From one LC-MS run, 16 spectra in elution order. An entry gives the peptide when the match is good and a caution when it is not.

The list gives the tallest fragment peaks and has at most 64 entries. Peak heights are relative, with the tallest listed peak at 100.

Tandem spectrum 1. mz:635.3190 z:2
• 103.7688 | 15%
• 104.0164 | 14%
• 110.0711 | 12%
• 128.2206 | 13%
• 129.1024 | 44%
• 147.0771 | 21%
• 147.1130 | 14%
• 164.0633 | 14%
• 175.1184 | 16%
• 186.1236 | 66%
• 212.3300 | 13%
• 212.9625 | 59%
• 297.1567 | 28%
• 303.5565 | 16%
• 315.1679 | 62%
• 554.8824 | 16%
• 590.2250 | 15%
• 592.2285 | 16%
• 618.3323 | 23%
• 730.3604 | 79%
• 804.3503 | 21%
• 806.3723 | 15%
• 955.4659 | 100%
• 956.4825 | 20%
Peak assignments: 147.1130 [y1], 730.3604 [y6], 955.4659 [y8], 186.1236 [b2], 315.1679 [b3], 129.1024 [y1-H2O], 297.1567 [b3-H2O]
Candidates, best first:
#1 GKEPQPVEEEK (0.90)
Matched intensity: 55%
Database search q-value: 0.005

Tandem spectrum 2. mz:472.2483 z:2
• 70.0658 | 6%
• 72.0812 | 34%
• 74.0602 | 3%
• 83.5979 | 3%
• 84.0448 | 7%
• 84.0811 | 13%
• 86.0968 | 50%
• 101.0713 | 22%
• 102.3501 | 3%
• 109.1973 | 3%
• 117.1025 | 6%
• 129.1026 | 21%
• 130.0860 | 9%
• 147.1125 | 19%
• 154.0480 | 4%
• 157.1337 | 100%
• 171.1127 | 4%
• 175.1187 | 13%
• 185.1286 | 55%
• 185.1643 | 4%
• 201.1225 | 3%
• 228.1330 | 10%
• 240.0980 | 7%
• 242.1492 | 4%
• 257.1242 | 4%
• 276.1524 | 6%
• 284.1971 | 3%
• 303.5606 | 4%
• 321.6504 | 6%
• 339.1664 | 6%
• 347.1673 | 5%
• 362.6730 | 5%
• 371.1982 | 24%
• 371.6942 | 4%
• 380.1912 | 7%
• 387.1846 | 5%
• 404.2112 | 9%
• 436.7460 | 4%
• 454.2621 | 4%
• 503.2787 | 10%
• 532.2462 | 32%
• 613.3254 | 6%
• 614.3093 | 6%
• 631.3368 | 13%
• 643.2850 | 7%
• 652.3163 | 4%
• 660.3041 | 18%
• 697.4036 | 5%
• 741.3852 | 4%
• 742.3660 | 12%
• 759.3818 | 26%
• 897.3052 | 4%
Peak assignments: 175.1187 [y1], 347.1673 [y3], 532.2462 [y5], 660.3041 [y6], 759.3818 [y7], 380.1912 [y7(2+)], 185.1286 [b2], 284.1971 [b3], 643.2850 [y6-NH3], 321.6504 [y6-H2O(2+)], 157.1337 [a2], 228.1330 [internal-VQ], 72.0812 [imm. V], 84.0448 [imm. Q-NH3], 86.0968 [imm. L/I], 101.0713 [imm. Q]
Candidates, best first:
#1 AIVQGQGDR (0.90)
Matched intensity: 61%
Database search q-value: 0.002

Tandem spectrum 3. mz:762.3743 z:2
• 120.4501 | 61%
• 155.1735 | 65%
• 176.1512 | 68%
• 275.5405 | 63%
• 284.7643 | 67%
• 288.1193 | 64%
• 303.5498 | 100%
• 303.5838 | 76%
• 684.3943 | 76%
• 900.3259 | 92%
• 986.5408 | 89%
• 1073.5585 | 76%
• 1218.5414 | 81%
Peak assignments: 986.5408 [y11], 1073.5585 [y12], 288.1193 [b3]
Candidates, best first:
#1 DTAYSTAAGGRPGATK (0.60)
#2 something unlisted (0.40)

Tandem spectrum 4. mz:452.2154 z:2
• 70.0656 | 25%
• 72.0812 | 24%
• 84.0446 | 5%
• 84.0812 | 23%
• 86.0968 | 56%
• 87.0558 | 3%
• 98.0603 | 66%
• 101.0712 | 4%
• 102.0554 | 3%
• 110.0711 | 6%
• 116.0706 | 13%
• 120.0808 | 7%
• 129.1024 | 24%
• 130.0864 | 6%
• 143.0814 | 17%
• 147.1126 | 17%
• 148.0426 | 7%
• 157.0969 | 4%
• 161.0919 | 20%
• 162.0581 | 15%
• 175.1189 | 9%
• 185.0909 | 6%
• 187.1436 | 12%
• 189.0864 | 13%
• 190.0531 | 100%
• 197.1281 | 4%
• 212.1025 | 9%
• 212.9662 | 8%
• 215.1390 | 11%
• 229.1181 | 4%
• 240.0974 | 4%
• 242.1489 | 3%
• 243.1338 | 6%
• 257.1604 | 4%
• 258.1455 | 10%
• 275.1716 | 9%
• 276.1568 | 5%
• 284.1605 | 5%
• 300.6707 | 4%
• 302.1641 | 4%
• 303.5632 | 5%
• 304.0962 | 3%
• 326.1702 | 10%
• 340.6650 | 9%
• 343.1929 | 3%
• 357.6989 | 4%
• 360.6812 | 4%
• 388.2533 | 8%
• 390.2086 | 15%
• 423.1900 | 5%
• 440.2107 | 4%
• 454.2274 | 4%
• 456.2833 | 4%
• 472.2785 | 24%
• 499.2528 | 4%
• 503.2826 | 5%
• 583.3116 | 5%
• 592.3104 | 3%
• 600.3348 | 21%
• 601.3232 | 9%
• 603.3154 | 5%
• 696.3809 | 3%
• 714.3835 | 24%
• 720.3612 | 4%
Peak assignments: 147.1126 [y1], 275.1716 [y2], 388.2533 [y3], 503.2826 [y4], 600.3348 [y5], 300.6707 [y5(2+)], 714.3835 [y6], 190.0531 [b1], 304.0962 [b2], 129.1024 [y1-H2O], 130.0864 [y1-NH3], 257.1604 [y2-H2O], 258.1455 [y2-NH3], 583.3116 [y5-NH3], 240.0974 [b2-CH4SO], 162.0581 [a1], 212.1025 [internal-NP], 229.1181 [internal-DL], 242.1489 [internal-LQ], 326.1702 [internal-PDL], 440.2107 [internal-NPDL], 454.2274 [internal-PDLQ], 70.0656 [imm. P], 84.0446 [imm. Q-NH3], 84.0812 [imm. K-NH3], 86.0968 [imm. L/I], 87.0558 [imm. N], 101.0712 [imm. Q]
Candidates, best first:
#1 [Acetyl]-M[Oxidation]NPDLQK (0.99)
Matched intensity: 54%
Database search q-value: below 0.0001

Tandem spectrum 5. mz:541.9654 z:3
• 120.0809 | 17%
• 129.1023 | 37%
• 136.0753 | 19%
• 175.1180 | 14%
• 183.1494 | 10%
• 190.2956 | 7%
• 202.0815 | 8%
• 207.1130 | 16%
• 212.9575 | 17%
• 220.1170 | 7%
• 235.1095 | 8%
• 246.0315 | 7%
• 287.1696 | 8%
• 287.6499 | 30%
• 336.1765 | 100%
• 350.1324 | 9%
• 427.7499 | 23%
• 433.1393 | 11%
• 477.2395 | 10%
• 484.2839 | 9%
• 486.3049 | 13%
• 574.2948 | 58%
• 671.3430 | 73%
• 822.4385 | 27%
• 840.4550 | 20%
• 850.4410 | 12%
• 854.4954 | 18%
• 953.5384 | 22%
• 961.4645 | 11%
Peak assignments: 175.1180 [y1], 477.2395 [y5], 574.2948 [y6], 287.6499 [y6(2+)], 671.3430 [y7], 336.1765 [y7(2+)], 484.2839 [b5], 840.4550 [b9], 953.5384 [b10], 822.4385 [b9-H2O]
Candidates, best first:
#1 KGQGLTGPTLPPGSSAR (0.90)
Matched intensity: 59%
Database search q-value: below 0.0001

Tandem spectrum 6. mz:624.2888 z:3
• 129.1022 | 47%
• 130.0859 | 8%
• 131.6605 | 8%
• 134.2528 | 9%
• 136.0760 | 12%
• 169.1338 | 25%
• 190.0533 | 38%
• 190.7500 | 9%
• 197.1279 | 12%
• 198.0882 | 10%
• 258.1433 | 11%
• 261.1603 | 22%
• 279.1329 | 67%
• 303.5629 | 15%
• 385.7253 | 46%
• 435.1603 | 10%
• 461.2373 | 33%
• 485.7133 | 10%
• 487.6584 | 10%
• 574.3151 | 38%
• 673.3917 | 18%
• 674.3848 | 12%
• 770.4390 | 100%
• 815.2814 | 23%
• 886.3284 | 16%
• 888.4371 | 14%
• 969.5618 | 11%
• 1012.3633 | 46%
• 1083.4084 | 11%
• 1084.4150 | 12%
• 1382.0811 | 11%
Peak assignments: 461.2373 [y4], 574.3151 [y5], 673.3917 [y6], 770.4390 [y7], 385.7253 [y7(2+)], 190.0533 [b1], 815.2814 [b6], 886.3284 [b7], 129.1022 [y1-H2O], 130.0859 [y1-NH3], 258.1433 [y2-NH3], 1012.3633 [b9-H2O], 1083.4084 [b10-H2O], 169.1338 [internal-PV-CO], 197.1279 [internal-PV], 1084.4150 [b10-H2O isotope]
Candidates, best first:
#1 [Acetyl]-M[Oxidation]EEHTEAGSAPVLGEQK (0.90)
Matched intensity: 68%
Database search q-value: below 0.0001

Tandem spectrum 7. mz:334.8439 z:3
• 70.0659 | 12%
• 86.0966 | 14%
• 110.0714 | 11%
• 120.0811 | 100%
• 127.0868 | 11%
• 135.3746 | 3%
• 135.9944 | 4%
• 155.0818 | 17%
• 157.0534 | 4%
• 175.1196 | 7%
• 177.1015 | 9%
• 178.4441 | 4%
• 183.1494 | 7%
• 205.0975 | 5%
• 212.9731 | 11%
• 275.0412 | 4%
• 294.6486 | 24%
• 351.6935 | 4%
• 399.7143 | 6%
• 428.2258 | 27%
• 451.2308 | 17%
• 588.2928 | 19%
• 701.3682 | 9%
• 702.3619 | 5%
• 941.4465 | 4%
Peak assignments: 175.1196 [y1], 451.2308 [y3], 588.2928 [y4], 294.6486 [y4(2+)], 701.3682 [y5], 399.7143 [y6(2+)], 428.2258 [y7(2+)], 205.0975 [b2], 177.1015 [a2], 127.0868 [internal-GP-CO], 155.0818 [internal-GP], 70.0659 [imm. P], 86.0966 [imm. L/I], 110.0714 [imm. H], 120.0811 [imm. F]
Candidates, best first:
#1 FGPLHFER (0.99)
Matched intensity: 85%
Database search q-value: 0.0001

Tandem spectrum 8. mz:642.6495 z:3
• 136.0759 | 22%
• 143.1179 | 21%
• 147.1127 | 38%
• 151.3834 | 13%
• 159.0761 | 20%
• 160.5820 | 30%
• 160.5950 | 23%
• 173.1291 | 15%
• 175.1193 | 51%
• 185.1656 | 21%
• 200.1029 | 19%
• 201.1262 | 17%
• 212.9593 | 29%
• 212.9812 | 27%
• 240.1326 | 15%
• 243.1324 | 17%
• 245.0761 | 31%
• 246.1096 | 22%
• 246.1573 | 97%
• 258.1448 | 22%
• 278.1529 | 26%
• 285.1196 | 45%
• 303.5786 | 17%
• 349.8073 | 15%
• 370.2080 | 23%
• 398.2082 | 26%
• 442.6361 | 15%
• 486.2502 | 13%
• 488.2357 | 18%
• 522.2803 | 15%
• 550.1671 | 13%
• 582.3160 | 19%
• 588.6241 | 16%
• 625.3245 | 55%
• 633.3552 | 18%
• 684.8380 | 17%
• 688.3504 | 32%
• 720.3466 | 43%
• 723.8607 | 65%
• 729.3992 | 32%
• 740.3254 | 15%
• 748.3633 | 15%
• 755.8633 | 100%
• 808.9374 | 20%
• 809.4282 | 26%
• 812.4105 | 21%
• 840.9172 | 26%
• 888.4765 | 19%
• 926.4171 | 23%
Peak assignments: 147.1127 [y1], 278.1529 [y2], 522.2803 [y4], 748.3633 [y6], 684.8380 [y11(2+)], 720.3466 [y12(2+)], 755.8633 [y13(2+)], 812.4105 [y14(2+)], 840.9172 [y15(2+)], 246.1096 [b3], 688.3504 [y12-CH4SO(2+)], 285.1196 [b4-H2O], 398.2082 [b5-H2O]
Candidates, best first:
#1 SGTGIAAM[Oxidation]SVMRPEMIMK (0.60)
#2 SGTGIAAMSVM[Oxidation]RPEMIMK (0.35)
Positional isomers that this scan does not fully resolve.

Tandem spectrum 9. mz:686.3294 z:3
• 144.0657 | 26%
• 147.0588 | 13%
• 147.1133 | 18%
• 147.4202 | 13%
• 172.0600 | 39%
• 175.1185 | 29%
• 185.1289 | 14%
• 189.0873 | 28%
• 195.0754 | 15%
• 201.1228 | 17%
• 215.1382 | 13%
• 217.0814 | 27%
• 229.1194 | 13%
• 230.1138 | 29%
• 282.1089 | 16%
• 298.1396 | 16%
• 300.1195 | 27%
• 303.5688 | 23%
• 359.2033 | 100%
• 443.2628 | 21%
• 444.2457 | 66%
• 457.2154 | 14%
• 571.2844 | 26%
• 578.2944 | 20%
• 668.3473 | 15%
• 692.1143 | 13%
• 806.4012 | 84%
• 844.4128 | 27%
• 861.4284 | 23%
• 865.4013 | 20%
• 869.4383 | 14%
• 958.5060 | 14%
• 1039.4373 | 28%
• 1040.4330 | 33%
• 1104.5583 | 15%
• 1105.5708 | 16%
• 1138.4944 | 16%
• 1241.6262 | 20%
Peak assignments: 175.1185 [y1], 359.2033 [y3], 571.2844 [y5], 844.4128 [y8], 1104.5583 [y10], 1241.6262 [y11], 806.4012 [y14(2+)], 217.0814 [b2], 861.4284 [y15-H2O(2+)], 300.1195 [b3-H2O], 189.0873 [a2], 215.1382 [internal-LT], 230.1138 [internal-TQ], 1105.5708 [y10 isotope]
Candidates, best first:
#1 DTTQPC[Propionamide]VHFLTATPDPSR (0.90)
Matched intensity: 48%
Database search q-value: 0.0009

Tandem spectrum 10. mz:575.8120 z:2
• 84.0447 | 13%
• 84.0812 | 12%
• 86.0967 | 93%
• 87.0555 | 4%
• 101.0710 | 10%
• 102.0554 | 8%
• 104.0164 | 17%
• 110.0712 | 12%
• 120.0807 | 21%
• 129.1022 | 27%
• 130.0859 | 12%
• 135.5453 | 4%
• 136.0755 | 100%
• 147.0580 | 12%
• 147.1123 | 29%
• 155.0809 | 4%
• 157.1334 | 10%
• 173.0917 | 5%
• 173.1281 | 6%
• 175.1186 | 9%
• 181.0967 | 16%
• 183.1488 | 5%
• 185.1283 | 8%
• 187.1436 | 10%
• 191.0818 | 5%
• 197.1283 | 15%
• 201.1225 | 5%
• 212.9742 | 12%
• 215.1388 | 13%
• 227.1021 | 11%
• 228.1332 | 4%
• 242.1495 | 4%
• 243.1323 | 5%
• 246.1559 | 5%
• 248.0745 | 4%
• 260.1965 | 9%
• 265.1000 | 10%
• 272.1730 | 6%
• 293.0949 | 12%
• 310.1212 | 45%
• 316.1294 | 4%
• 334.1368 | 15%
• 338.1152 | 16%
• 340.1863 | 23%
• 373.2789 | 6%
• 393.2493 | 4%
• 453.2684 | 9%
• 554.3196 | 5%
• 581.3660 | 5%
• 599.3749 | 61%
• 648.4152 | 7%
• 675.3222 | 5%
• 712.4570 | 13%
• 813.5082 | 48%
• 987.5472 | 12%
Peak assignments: 147.1123 [y1], 260.1965 [y2], 373.2789 [y3], 599.3749 [y5], 712.4570 [y6], 813.5082 [y7], 987.5472 [y8], 338.1152 [b2], 129.1022 [y1-H2O], 130.0859 [y1-NH3], 581.3660 [y5-H2O], 310.1212 [a2], 187.1436 [internal-TL-CO], 197.1283 [internal-TL-H2O], 215.1388 [internal-TL], 227.1021 [internal-PE], 243.1323 [internal-EI], 340.1863 [internal-LPE], 453.2684 [internal-LPEI], 84.0447 [imm. E-H2O], 84.0812 [imm. K-NH3], 86.0967 [imm. L/I], 102.0554 [imm. E], 136.0755 [imm. Y]
Candidates, best first:
#1 YC[Propionamide]TLPEILK (0.99)
Matched intensity: 70%
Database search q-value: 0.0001

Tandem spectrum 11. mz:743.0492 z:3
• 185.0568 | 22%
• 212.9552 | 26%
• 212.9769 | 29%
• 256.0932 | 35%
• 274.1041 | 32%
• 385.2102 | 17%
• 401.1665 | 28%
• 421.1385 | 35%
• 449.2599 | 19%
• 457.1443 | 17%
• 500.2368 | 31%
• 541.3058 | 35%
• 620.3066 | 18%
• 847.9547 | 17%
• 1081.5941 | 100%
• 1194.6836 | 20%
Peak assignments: 449.2599 [y8(2+)], 1081.5941 [y10], 541.3058 [y10(2+)], 1194.6836 [y11], 274.1041 [b3], 421.1385 [b4], 185.0568 [b2-H2O], 256.0932 [b3-H2O], 385.2102 [internal-DAVV], 401.1665 [internal-DDAV]
Candidates, best first:
#1 DSAM[Oxidation]IDDAVVIPSHQVTTLAK (0.90)
Matched intensity: 71%
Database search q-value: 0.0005

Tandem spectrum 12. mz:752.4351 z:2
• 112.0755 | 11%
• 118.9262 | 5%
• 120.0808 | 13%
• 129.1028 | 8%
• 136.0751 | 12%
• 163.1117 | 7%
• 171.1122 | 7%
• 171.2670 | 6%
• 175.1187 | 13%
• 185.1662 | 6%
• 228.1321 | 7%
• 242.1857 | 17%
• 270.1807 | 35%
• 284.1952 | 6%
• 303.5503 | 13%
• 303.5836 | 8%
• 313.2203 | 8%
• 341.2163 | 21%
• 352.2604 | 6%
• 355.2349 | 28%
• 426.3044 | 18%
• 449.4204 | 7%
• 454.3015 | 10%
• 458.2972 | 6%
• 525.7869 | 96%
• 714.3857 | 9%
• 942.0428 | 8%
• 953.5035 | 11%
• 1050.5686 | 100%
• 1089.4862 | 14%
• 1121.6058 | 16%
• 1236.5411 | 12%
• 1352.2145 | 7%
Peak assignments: 175.1187 [y1], 714.3857 [y8], 1050.5686 [y12], 525.7869 [y12(2+)], 1121.6058 [y13], 270.1807 [b3], 454.3015 [b5], 129.1028 [a2], 242.1857 [a3], 426.3044 [a5], 171.1122 [internal-GL], 284.1952 [internal-GLL], 355.2349 [internal-GLLA]
Candidates, best first:
#1 VGLLAPPAAALGPSGGR (0.90)
Matched intensity: 66%
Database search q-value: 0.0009

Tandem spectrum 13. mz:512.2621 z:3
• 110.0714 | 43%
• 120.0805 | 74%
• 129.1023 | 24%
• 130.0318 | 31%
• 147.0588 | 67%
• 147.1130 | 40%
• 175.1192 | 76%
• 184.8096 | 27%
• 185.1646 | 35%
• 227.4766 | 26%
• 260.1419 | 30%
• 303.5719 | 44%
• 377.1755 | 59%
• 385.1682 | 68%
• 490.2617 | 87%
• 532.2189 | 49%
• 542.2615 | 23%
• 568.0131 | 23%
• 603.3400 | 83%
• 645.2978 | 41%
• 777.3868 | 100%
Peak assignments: 175.1192 [y1], 377.1755 [y3], 490.2617 [y4], 603.3400 [y5], 777.3868 [y6], 532.2189 [b6], 645.2978 [b7]
Candidates, best first:
#1 M[Oxidation]AGAQGLLC[Propionamide]LLSDR (0.99)
Matched intensity: 47%
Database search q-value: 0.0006

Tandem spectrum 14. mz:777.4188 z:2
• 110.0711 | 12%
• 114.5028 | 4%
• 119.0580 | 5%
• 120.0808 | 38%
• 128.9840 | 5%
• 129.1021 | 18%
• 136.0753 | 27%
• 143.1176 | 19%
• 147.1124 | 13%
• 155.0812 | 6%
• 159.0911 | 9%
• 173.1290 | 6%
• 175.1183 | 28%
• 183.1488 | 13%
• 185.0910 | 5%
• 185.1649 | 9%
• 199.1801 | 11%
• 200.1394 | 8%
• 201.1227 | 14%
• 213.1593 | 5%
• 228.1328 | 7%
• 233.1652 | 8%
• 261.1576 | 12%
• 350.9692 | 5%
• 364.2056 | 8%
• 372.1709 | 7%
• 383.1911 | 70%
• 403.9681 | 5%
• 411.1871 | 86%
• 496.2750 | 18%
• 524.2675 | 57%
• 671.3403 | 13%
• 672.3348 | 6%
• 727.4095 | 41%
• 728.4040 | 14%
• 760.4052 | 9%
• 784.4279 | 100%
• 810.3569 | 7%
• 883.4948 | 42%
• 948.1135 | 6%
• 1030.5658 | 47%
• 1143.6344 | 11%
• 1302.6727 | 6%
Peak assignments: 175.1183 [y1], 727.4095 [y7], 364.2056 [y7(2+)], 784.4279 [y8], 883.4948 [y9], 1030.5658 [y10], 1143.6344 [y11], 411.1871 [b4], 524.2675 [b5], 671.3403 [b6], 383.1911 [a4], 496.2750 [a5], 155.0812 [internal-GP], 185.0910 [internal-PS], 233.1652 [internal-IF-CO], 261.1576 [internal-IF], 120.0808 [imm. F]
Candidates, best first:
#1 [Gln->pyro-Glu]-QEGIIFVGPPSSAIR (0.90)
Matched intensity: 70%
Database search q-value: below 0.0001

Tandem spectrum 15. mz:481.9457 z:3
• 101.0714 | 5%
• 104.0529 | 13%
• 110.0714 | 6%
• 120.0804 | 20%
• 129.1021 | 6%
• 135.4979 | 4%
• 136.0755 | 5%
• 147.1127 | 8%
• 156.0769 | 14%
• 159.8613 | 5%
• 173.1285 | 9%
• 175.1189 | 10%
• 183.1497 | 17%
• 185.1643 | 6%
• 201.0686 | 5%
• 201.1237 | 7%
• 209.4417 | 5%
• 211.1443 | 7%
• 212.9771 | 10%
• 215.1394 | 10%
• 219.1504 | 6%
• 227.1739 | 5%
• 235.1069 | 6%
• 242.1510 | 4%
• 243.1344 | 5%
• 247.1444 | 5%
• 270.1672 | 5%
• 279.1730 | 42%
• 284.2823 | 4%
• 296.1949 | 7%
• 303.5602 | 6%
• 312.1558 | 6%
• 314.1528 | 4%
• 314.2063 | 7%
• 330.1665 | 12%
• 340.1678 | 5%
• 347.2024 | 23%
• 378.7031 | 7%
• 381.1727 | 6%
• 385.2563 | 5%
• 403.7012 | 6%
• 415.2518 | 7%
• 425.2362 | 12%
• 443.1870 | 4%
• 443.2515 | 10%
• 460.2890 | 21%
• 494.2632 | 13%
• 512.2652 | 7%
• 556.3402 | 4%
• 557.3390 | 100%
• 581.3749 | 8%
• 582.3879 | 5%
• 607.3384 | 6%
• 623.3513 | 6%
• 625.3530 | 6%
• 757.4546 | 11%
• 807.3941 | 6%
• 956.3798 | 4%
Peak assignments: 175.1189 [y1], 347.2024 [y3], 460.2890 [y4], 557.3390 [y5], 279.1730 [y5(2+)], 757.4546 [y7], 243.1344 [b2], 330.1665 [b3], 443.2515 [b4], 556.3402 [b5], 270.1672 [y5-H2O(2+)], 312.1558 [b3-H2O], 425.2362 [b4-H2O], 215.1394 [a2], 173.1285 [internal-SI-CO], 183.1497 [internal-LP-CO], 201.1237 [internal-SI], 211.1443 [internal-LP], 227.1739 [internal-IL], 296.1949 [internal-SIL-H2O], 314.2063 [internal-SIL], 104.0529 [imm. M]
Candidates, best first:
#1 IESILMSLPLTAR (0.99)
Matched intensity: 59%
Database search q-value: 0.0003

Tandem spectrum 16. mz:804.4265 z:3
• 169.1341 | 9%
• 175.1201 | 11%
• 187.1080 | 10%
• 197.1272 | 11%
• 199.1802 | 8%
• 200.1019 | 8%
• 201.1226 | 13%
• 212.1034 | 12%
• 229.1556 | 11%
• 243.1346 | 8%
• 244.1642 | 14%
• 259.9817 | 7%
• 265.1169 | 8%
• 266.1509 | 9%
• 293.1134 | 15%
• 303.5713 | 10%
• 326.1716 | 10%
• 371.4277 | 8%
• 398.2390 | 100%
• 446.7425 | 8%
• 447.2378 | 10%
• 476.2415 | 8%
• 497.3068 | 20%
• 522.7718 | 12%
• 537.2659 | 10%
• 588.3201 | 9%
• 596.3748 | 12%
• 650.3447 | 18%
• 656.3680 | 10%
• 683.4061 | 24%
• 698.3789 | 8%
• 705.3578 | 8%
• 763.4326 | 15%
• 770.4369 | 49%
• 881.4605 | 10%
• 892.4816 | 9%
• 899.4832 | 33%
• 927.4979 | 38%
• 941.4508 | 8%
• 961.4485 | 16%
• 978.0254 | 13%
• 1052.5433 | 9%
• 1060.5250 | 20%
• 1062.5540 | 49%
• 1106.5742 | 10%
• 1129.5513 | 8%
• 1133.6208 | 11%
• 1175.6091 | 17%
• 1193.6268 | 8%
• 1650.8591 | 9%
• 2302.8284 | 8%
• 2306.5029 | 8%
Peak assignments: 244.1642 [y2], 398.2390 [y4], 497.3068 [y5], 596.3748 [y6], 683.4061 [y7], 770.4369 [y8], 899.4832 [y9], 1062.5540 [y10], 588.3201 [y11(2+)], 881.4605 [y9-H2O], 522.7718 [y10-H2O(2+)], 447.2378 [b5-H2O], 169.1341 [internal-VP-CO], 187.1080 [internal-SV], 197.1272 [internal-VP], 212.1034 [internal-PN], 243.1346 [internal-LE], 265.1169 [internal-YE-CO], 293.1134 [internal-YE], 326.1716 [internal-PID], 537.2659 [internal-PNPID], 650.3447 [internal-PNPIDL]
Candidates, best first:
#1 GVPNPIDLLESTLYESSVVPGPK (0.90)
Matched intensity: 58%
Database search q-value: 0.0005

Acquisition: Biological source: Bos taurus. Experimental condition: strain: German Holstein; material: kidney cortex and medulla; medium: total mixed ration, 15% crude protein. Proteins were proteolysed with trypsin. The experiment used Q Exactive HF as its mass spectrometer.